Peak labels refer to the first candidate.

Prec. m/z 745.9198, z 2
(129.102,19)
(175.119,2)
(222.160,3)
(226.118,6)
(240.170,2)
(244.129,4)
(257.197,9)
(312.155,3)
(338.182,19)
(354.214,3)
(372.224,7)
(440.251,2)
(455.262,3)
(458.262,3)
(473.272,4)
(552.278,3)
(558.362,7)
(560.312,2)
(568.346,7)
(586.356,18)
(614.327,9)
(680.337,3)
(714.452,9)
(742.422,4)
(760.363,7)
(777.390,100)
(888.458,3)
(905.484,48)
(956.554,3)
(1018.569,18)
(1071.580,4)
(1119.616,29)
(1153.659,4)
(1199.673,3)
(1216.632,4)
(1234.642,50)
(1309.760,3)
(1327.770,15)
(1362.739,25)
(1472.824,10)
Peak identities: y2+ 338.182, y4+ 552.278, y5+ 680.337, y6+ 777.390, y7+ 905.484, y8+ 1018.569, y9+ 1119.616, y9++ 560.312, y10+ 1234.642, y11+ 1362.739, b2+ 257.197, b3+ 372.224, b4+ 473.272, b5+ 586.356, b6+ 714.452, b10+ 1153.659, b11+ 1309.760, y6-NH3+ 760.363, y7-NH3+ 888.458, y10-H2O+ 1216.632, b2-NH3+ 240.170, b3-H2O+ 354.214, b4-H2O+ 455.262, b5-H2O+ 568.346, a5+ 558.362, PQ internal 226.118, KD internal 244.129, KDTI internal 458.262
Peptide: KKDTIKPQVDRY [very strong, 99%]
Chemical formula: C66H111N19O20; Theoretical neutral mass: 1489.8253 Da; Share of listed intensity explained: 84%; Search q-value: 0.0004; Organism: Caenorhabditis elegans; Termini: one end was not made by the enzyme; Order not fixed by the main ion series: V9-D10

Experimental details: Source species: Caenorhabditis elegans. The study asks whether the disordered C-terminal domain of the synaptonemal complex protein SYP-4 carries phosphorylation sites that regulate meiotic crossovers in C. elegans. HA-tagged SYP-4 was immunoprecipitated from meiotic nuclei of synchronised young adults (three biological replicates; two trypsin-digested, one chymotrypsin-digested) and analysed for phosphosites. There are no treatment or genotype comparisons. Experimental condition: strain: syp-4::ha(ie29); gfp::cosa-1(meIs8); genotype: HA-tagged SYP-4, GFP-tagged COSA-1; material: meiotic nuclei from germline; time: young adult (48 hours after L1); medium: peptone-enriched nematode growth medium with E. coli OP50; treatment: bait: anti-HA antibody (SYP-4::HA); extract: anti-HA immunoprecipitation, in-gel digestion. Proteins were subjected to digestion with chymotrypsin.